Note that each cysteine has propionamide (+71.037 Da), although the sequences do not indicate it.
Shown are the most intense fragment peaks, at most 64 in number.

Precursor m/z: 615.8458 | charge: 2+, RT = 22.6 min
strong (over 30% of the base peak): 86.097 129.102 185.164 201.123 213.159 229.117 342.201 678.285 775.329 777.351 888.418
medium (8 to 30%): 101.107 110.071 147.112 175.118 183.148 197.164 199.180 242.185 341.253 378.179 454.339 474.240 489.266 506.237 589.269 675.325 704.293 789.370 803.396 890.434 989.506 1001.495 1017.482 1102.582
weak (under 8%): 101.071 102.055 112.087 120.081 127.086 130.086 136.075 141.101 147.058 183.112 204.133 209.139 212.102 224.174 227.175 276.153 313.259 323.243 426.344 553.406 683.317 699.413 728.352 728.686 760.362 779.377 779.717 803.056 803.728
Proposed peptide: KLVIVGDGACGK (0.99)
Chemical formula: C53H95N15O16S; Error: -2.6 ppm; Matched intensity: 37%; Bond coverage: 9 of 11; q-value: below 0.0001
Fragment annotation: 86.097 is imm L/I; 101.107 is a1; 129.102 is y1-H2O; 130.086 is y1-NH3; 147.112 is y1; 204.133 is y2; 224.174 is b2-H2O; 242.185 is b2; 313.259 is a3; 323.243 is b3-H2O; 341.253 is b3; 378.179 is y3; 426.344 is a4; 454.339 is b4; 506.237 is y5; 553.406 is b5; 678.285 is y7; 777.351 is y8; 890.434 is y9; 989.506 is y10; 1102.582 is y11

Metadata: The sample was prepared from Homo sapiens. Pathological Tau was isolated from post-mortem brain tissue of people with different tauopathies to find disease-specific molecular features. This subset compares progressive supranuclear palsy, corticobasal degeneration and Pick's disease in one brain region (Brodmann area 39). Brain homogenised, sarkosyl-insoluble fraction isolated, FASP digestion with trypsin, C18 desalting; nanoLC (120 min gradient, C18) on Q Exactive, label-free DDA with HCD. Sample conditions: material: brain tissue, Brodmann area 39; extract: sarkosyl-insoluble fraction; clinical group: Pick's disease. Proteolysis: trypsin. Instrument: Q Exactive HF; fragmentation: HCD.